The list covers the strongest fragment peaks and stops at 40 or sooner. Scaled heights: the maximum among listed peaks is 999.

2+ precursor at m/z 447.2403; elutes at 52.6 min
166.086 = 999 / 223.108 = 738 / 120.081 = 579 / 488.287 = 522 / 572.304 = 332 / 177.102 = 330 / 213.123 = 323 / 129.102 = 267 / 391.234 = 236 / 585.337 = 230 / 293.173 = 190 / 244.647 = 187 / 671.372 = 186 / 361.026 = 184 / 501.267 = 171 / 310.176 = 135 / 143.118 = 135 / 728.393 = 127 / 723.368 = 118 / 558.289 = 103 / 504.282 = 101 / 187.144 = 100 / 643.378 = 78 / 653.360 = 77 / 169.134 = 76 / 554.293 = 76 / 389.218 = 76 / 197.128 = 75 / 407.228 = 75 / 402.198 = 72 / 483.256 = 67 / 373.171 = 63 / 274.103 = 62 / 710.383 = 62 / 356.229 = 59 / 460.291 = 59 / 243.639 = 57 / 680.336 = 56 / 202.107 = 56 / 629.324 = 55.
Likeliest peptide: GLKGSEVGF
Reliability: 99%
Formula: C40H64N10O13 | Mass error: +0.7 ppm | Share of listed intensity explained: 50% | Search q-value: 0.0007 | Protein match: Neuroblast differentiation-associated protein AHNAK (AHNAK, Q09666) | Precursor neutral mass: 892.466 Da
Labelled peaks:
imm F 120.081
a2+ 143.118
y1+ 166.086
y2+ 223.108
internal-GSE 274.103
b4+ 356.229
internal-GSEV 373.171
internal-KGSE 402.198
b6-H2O+ 554.293
b6+ 572.304
a7+ 643.378
b7-H2O+ 653.360
b7+ 671.372
b8-H2O+ 710.383
y7+ 723.368
b8+ 728.393

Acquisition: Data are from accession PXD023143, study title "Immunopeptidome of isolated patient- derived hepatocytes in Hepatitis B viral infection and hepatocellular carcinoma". The sample was prepared from Homo sapiens. The peptides were measured without protease digestion. Instrument: Orbitrap Fusion Lumos, HCD.